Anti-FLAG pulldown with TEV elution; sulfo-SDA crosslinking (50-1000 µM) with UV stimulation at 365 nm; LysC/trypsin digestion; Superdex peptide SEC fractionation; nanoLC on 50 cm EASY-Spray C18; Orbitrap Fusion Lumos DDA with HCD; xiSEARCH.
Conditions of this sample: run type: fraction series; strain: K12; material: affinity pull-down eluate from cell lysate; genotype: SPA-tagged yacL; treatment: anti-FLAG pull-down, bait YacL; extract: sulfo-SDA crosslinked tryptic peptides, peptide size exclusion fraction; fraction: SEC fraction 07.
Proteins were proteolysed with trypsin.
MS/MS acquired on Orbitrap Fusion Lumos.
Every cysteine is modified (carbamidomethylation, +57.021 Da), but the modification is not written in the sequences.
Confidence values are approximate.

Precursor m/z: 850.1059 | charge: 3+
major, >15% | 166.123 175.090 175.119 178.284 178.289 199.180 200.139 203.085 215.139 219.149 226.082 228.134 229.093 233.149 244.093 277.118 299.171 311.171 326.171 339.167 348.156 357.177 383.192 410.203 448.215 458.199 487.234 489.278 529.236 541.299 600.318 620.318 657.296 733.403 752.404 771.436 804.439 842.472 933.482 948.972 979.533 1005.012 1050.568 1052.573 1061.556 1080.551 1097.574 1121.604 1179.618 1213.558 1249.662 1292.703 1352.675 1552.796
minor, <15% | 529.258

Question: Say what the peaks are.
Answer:
m/z 175.090: a2
m/z 175.119: y1
m/z 203.085: b2
m/z 299.171: internal-QGI
m/z 348.156: internal-FEA
m/z 458.199: internal-TQNN
m/z 487.234: b5
m/z 489.278: y4
m/z 600.318: b6
m/z 620.318: y5
m/z 733.403: y6
m/z 804.439: y7
m/z 933.482: y8
m/z 1080.551: y9
m/z 1179.618: y10
m/z 1292.703: y11
m/z 1352.675: b13-NH3

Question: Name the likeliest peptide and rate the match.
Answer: AMVQGITQNNAQIVFEALMSNLR [confident, 99%]

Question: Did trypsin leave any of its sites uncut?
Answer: Missed sites: 0.